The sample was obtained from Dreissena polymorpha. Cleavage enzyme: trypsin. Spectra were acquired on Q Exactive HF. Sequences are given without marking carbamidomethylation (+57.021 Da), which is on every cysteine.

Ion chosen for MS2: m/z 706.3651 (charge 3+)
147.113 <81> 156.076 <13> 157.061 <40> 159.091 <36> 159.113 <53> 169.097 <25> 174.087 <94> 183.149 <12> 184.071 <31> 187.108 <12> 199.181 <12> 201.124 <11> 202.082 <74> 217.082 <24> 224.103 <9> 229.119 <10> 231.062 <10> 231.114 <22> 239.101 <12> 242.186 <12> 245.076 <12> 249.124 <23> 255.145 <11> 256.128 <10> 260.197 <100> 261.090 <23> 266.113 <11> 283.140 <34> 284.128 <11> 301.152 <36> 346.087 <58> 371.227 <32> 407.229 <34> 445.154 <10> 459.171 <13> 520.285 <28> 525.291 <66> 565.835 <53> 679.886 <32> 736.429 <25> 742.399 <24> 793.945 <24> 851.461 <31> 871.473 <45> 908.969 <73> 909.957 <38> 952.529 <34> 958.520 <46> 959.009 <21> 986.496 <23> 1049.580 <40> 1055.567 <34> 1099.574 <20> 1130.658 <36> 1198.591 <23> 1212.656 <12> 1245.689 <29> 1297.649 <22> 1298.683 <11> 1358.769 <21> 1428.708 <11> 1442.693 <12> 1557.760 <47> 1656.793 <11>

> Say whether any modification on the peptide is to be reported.
No, nothing to report.

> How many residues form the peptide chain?
Its length is 18 residues.

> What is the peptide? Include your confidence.
NSVDDDILDIRLEVMELK
How sure: 0.99

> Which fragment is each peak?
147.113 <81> [y1] 156.076 <13> [?] 157.061 <40> [?] 159.091 <36> [?] 159.113 <53> [int SV-28] 169.097 <25> [int SV-18] 174.087 <94> [a2] 183.149 <12> [?] 184.071 <31> [b2-18] 187.108 <12> [int SV] 199.181 <12> [?] 201.124 <11> [int DI-28] 202.082 <74> [b2] 217.082 <24> [?] 224.103 <9> [?] 229.119 <10> [int DI] 231.062 <10> [int DD] 231.114 <22> [int VM] 239.101 <12> [?] 242.186 <12> [y2-18] 245.076 <12> [?] 249.124 <23> [?] 255.145 <11> [?] 256.128 <10> [?] 260.197 <100> [y2] 261.090 <23> [int ME] 266.113 <11> [?] 283.140 <34> [b3-18] 284.128 <11> [b3-17] 301.152 <36> [b3] 346.087 <58> [int DDD] 371.227 <32> [y3-18] 407.229 <34> [?] 445.154 <10> [int VDDD] 459.171 <13> [int DDDI] 520.285 <28> [y4] 525.291 <66> [?] 565.835 <53> [y9^2] 679.886 <32> [y11^2] 736.429 <25> [y12^2] 742.399 <24> [?] 793.945 <24> [y13^2] 851.461 <31> [y14^2] 871.473 <45> [?] 908.969 <73> [y15^2] 909.957 <38> [?] 952.529 <34> [?] 958.520 <46> [y16^2] 959.009 <21> [?] 986.496 <23> [?] 1049.580 <40> [?] 1055.567 <34> [?] 1099.574 <20> [?] 1130.658 <36> [y9] 1198.591 <23> [?] 1212.656 <12> [?] 1245.689 <29> [y10] 1297.649 <22> [?] 1298.683 <11> [?] 1358.769 <21> [y11] 1428.708 <11> [?] 1442.693 <12> [?] 1557.760 <47> [?] 1656.793 <11> [?]

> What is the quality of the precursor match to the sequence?
Since the calculated m/z is 706.3647, the error works out to +0.6 ppm.